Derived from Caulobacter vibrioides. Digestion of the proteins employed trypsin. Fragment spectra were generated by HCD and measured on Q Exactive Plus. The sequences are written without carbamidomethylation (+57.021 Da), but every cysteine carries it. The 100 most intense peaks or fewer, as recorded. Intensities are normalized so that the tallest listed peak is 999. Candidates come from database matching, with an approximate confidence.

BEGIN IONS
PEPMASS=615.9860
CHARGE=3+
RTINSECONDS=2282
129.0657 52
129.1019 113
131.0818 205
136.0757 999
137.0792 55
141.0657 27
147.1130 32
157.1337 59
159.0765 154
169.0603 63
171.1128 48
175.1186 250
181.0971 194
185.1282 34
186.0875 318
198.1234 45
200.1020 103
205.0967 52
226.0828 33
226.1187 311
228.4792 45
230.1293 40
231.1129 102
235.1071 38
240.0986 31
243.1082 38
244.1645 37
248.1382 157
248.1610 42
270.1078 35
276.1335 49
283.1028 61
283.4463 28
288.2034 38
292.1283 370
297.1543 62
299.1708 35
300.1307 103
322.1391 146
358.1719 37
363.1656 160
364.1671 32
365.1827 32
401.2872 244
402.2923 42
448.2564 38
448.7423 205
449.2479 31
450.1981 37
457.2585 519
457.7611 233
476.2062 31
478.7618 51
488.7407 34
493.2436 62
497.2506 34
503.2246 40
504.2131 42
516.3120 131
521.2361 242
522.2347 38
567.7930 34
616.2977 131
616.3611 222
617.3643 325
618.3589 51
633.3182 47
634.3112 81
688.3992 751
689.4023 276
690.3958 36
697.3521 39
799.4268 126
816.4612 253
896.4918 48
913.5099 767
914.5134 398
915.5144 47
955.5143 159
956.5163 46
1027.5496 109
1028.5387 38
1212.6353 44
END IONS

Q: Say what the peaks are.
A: y1 at 175.12; y2 at 288.20; y3 at 401.29; y4 at 516.31; y6 at 688.40; y7 at 816.46; y8 at 913.51; y8++ at 457.26; y9 at 1027.55; y11 at 1212.64; b2 at 159.08; b3 at 322.14; b4 at 450.20; b5 at 521.24; y7-NH3 at 799.43; y8-NH3 at 896.49; y8-H2O++ at 448.26; y8-NH3++ at 448.74; b2-H2O at 141.07; b5-H2O at 503.22; b5-NH3 at 504.21; a2 at 131.08; a5 at 493.24; internal-AI-CO at 157.13; internal-IG at 171.11; internal-AI at 185.13; internal-GQ at 186.09; internal-PQ-CO at 198.12; internal-QA at 200.10; internal-PQ at 226.12; internal-AY at 235.11; internal-QN at 243.11; internal-YQ at 292.13; internal-PQA at 297.15; internal-IGQ at 299.17; internal-GQN at 300.13; internal-AYQ at 363.17; Y immonium at 136.08; Y immonium isotope at 137.08; internal-AYQ isotope at 364.17; y3 isotope at 402.29; y8-NH3++ isotope at 449.25; y8++ isotope at 457.76; b5 isotope at 522.23; y6 isotope at 689.40; y8 isotope at 914.51; y8 2nd isotope at 915.51

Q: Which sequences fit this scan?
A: SAYQAIGQNPQATDLIR
Estimated confidence: 99%

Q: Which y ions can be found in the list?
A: y1, y2, y3, y4, y6, y7, y8, y9 and y11.